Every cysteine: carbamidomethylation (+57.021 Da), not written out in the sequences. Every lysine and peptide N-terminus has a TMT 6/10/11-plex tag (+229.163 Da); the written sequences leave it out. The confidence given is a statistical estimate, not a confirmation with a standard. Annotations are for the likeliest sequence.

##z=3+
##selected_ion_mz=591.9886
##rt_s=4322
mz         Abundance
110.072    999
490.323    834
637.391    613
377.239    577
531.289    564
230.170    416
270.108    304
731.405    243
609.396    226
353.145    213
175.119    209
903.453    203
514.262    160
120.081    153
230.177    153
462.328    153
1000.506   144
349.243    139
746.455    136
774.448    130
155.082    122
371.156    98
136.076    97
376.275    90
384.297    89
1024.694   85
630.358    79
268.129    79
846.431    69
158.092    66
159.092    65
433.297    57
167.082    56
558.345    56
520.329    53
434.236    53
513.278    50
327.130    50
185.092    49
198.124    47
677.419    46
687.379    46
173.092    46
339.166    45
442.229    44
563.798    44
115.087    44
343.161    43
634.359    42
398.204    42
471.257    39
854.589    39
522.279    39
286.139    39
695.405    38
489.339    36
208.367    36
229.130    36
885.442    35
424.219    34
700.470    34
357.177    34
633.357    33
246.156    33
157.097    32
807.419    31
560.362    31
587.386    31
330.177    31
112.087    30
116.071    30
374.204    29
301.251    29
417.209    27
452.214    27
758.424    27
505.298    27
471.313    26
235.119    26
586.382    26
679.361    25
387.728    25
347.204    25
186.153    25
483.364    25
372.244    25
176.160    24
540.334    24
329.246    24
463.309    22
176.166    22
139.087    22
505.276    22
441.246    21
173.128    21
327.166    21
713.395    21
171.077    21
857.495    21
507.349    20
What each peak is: 175.12 (y1) | 246.16 (y2) | 347.20 (y3) | 434.24 (y4) | 531.29 (y5) | 630.36 (y6) | 731.41 (y7) | 846.43 (y8) | 903.45 (y9) | 1000.51 (y10) | 377.24 (b1) | 490.32 (b2) | 637.39 (b3) | 774.45 (b4) | 387.73 (b4(2+)) | 522.28 (b7(2+)) | 158.09 (y1-NH3) | 229.13 (y2-NH3) | 330.18 (y3-NH3) | 417.21 (y4-NH3) | 513.28 (y5-H2O) | 514.26 (y5-NH3) | 713.40 (y7-H2O) | 885.44 (y9-H2O) | 563.80 (b8-H2O(2+)) | 349.24 (a1) | 462.33 (a2) | 609.40 (a3) | 746.46 (a4) | 155.08 (internal PG) | 157.10 (internal PS-CO) | 167.08 (internal PS-H2O) | 173.09 (internal TA) | 185.09 (internal PS) | 235.12 (internal HP) | 268.13 (internal PST-H2O) | 270.11 (internal PGD) | 286.14 (internal PST) | 357.18 (internal PSTA) | 371.16 (internal PGDT) | 110.07 (immonium H) | 112.09 (immonium R-NH3) | 120.08 (immonium F) | 230.17 (cleaved tag)
Candidates, best first:
1. FLFHPGDTVPSTAR: 0.99
Formula: C79[13C]4H125N20[15N]O22
Calculated monoisotopic mass: 1772.9413 Da
Share of listed intensity explained: 76%
Cleavages seen: 13 of 13
Protein: Transmembrane protein 176B (TMEM176B, Q3YBM2)
Position in protein: 46-59
Organism: Homo sapiens

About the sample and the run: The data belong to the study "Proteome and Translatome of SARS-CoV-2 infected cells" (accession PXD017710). The sample was obtained from Homo sapiens. Experimental condition: run type: fraction series; material: cells; fraction: 7. Digest: trypsin. Instrument used: Q Exactive HF. Fragmentation used: HCD.